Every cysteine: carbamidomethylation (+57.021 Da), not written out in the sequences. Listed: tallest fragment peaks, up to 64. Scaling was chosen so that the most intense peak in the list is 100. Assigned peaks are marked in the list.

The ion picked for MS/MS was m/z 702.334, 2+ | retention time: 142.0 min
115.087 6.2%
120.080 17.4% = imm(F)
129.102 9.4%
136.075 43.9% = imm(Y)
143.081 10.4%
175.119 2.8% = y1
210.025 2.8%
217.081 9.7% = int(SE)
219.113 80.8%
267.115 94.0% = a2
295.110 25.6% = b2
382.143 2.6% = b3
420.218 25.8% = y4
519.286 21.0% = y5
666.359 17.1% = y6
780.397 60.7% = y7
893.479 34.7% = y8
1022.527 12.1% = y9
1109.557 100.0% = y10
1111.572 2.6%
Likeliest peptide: YMSEINFVSASR
Match probability: 0.99
Modified residues: none; Molecular formula: C61H94N16O20S; Calculated monoisotopic mass: 1402.6551 Da; Protein match: Long-chain acyl-CoA thioester hydrolase family protein (PP_4975, Q88D52); Residues: 50-61; Neutral mass: 1402.653 Da; Residues the ladder does not order: Y1-M2, S9-S11

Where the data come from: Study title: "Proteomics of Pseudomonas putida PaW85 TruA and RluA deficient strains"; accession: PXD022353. Source species: Pseudomonas putida KT2440. Sample conditions: strain: PaW85 (KT2440 isogenic); material: whole cells; genotype: wild type; medium: M9 glucose + casamino acids; time: mid-log phase. enzyme=trypsin. The measurements were made on LTQ Orbitrap XL.